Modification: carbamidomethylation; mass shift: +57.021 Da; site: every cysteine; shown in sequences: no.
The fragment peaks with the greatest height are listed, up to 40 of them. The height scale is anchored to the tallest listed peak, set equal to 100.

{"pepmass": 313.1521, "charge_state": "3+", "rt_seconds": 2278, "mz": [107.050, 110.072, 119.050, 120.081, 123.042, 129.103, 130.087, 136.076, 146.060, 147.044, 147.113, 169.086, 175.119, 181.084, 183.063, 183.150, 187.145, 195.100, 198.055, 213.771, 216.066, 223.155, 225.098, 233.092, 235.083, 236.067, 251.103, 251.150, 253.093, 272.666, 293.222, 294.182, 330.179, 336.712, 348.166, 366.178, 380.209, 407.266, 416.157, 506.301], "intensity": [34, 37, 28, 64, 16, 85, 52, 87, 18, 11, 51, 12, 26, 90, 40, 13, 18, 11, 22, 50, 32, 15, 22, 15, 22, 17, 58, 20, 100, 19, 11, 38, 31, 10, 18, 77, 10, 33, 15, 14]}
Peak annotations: y(1) (147.11), y(2) (294.18), y(3) (407.27), y(4)(2+) (272.67), y(5)(2+) (330.18), y(1)-18 (129.10), y(1)-17 (130.09), a(2) (251.10), internal-DHL (366.18), internal-YDH (416.16), imm(H) (110.07), imm(F) (120.08), imm(Y) (136.08)
Peptide: DYDHLFK, 0.99
Modifications: none
Matched intensity: 48%
Backbone bonds with an ion: 5 of 6
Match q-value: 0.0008
Order not shown by the fragments: D1-Y2

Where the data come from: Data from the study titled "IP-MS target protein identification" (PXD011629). Sample conditions: material: SDS-PAGE gel band of immunoprecipitate; treatment: immunoprecipitation with monoclonal antibody; extract: antibody pull-down, in-gel digest. Enzyme used for proteolysis: trypsin. The peptide ions were fragmented by HCD.